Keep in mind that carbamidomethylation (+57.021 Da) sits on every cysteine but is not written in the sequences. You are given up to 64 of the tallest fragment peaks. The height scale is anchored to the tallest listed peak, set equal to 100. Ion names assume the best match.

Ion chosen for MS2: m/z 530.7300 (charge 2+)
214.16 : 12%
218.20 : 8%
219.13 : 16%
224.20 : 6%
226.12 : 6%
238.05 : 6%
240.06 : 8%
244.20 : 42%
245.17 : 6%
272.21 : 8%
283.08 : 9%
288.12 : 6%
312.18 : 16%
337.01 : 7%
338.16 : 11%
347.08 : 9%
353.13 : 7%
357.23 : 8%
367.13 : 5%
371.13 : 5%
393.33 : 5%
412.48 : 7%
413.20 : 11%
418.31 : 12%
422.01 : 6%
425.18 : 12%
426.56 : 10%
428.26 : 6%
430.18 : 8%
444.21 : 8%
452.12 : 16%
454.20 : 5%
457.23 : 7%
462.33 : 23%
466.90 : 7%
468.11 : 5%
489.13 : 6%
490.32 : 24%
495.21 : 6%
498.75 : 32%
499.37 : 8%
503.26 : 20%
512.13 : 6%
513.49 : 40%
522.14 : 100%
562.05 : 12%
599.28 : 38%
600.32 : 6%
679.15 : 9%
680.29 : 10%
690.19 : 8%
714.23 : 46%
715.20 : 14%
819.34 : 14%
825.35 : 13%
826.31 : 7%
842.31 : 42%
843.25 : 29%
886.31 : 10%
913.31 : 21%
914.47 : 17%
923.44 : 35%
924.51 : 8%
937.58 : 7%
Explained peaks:
338.16  y2 +YR
452.12  y3 +N
599.28  y4 +F
714.23  y5 +D
842.31  y6 +Q
913.31  y7 +A
457.23  y7(2+)
219.13  b2 +M[Oxidation]A
347.08  b3 +Q
462.33  b4 +D
886.31  b7 +FNY
825.35  y6-NH3
444.21  b4-H2O
522.14  parent-H2O(2+)
600.32  y4 iso1
715.20  y5 iso1
826.31  y6-NH3 iso1
843.25  y6 iso1
Interpretation: M[Oxidation]AQDFNYR
Assignment confidence: 99%
Alternatives: none
Chemical formula: C45H65N13O15S | Precursor mass error: +1.0 ppm | Intensity explained: 44% | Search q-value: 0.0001 | Taxon: Bacillus subtilis | Residues whose order the peaks leave open: none

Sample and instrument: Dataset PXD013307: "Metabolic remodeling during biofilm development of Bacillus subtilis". The specimen is from Bacillus subtilis subsp. subtilis NCIB 3610 = ATCC 6051 = DSM 10. Experimental condition: strain: NCIB 3610; material: pellicle biofilm cells; time: 32 h. Digest: trypsin. Ion dissociation was performed by HCD. Fragment masses are of low resolution, good to about 0.5 m/z.